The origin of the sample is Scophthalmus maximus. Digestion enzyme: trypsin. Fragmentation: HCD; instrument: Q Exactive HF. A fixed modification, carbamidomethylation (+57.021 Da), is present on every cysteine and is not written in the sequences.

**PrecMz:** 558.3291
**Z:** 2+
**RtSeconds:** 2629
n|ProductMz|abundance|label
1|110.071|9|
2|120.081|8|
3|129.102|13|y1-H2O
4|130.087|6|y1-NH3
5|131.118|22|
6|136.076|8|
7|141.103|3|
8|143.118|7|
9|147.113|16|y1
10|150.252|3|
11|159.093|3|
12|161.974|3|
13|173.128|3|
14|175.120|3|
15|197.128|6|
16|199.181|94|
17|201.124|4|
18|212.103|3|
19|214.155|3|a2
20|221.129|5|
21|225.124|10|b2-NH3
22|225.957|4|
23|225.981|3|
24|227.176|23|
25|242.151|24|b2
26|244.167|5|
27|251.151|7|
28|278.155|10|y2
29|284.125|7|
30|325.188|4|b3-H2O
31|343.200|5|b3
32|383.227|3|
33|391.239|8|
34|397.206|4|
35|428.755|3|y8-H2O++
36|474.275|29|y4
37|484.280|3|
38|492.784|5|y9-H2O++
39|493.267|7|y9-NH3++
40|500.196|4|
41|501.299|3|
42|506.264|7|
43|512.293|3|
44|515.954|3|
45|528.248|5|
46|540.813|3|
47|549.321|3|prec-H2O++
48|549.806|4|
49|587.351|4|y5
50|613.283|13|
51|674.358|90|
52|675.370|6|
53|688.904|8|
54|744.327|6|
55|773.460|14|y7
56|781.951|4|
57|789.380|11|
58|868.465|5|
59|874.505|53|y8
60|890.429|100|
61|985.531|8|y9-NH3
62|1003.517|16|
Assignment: LQTVSLPVMK
ID confidence: very strong
Modifications: none
Monoisotopic mass: 1114.6420 Da
Precursor mass error: +1.5 ppm
Neutral mass: 1114.644 Da
Probably co-isolated: IITDPADLMK (2+, m/z 558.80): b2 227.18, y3 391.24, y4 506.26, y6 674.36, y7 789.38, y8 890.43, y9 1003.52